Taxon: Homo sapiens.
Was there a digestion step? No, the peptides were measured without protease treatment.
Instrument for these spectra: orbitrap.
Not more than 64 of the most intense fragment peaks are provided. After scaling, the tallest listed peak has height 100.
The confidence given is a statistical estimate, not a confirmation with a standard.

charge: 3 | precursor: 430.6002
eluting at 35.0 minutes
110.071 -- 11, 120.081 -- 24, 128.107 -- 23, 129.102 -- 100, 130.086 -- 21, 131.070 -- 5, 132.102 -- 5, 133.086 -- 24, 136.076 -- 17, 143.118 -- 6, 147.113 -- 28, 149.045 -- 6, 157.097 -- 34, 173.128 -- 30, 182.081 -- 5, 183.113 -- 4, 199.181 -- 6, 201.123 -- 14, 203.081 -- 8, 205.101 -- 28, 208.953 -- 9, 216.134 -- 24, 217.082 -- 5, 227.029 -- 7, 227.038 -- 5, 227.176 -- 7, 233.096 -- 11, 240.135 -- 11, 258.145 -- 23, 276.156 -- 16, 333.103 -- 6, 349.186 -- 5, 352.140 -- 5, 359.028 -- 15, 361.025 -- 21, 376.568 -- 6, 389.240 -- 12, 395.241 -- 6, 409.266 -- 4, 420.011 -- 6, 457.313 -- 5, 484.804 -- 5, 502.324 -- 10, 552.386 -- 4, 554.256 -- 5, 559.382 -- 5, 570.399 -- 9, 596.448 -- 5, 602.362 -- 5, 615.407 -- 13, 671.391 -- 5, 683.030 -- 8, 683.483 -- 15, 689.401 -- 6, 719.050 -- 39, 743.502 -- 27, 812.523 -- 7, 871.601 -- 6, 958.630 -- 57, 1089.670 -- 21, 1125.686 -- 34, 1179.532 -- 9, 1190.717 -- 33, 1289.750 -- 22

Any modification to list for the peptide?
No.

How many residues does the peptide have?
The peptide is 11 residues long.

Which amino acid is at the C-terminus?
Lysine, K.

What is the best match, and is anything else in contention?
VTMSKKLLIEK 0.90; alternatively ISMSKKLLIEK 0.10

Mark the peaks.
{"129.102": "y1-H2O+", "958.630": "y8+", "1190.717": "y10+", "173.128": "a2+", "147.113": "y1+", "743.502": "y6+", "258.145": "y2-H2O+", "130.086": "y1-NH3+", "1089.670": "y9+", "276.156": "y2+", "201.123": "b2+", "615.407": "y5+", "389.240": "y3+", "502.324": "y4+", "871.601": "y7+", "457.313": "internal-SKKL", "183.113": "b2-H2O+"}

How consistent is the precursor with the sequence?
m/z (calc) = 430.6002; error = -0.1 ppm.

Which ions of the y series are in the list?
y1, y2, y3, y4, y5, y6, y7, y8, y9 and y10.

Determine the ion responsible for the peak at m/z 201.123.
The ion at m/z 201.123 is b2+, corresponding to the first 2 residues (VT), charge 1+.